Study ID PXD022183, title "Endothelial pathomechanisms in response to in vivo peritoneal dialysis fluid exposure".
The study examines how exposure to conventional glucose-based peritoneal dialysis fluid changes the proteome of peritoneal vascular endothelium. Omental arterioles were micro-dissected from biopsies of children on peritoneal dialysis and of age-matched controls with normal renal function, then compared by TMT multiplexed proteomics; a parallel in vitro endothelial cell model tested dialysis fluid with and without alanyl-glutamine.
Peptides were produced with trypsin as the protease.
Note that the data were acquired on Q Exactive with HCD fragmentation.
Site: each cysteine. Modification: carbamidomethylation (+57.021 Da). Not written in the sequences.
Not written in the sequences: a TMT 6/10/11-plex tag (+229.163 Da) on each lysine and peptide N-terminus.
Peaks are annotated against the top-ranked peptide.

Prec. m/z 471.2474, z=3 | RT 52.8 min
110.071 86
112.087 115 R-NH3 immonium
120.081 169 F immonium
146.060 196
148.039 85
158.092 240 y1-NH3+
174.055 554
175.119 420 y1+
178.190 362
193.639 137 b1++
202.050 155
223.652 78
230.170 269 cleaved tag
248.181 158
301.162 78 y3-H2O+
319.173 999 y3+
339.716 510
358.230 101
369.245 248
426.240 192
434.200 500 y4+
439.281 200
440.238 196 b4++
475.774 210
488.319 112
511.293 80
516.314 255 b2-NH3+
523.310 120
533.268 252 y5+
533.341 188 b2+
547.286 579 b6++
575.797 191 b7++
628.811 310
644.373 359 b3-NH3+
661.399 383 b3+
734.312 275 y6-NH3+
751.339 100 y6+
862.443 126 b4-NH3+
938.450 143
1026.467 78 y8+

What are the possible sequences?
RFQW(+31.99)VDGSR
ID confidence: 90%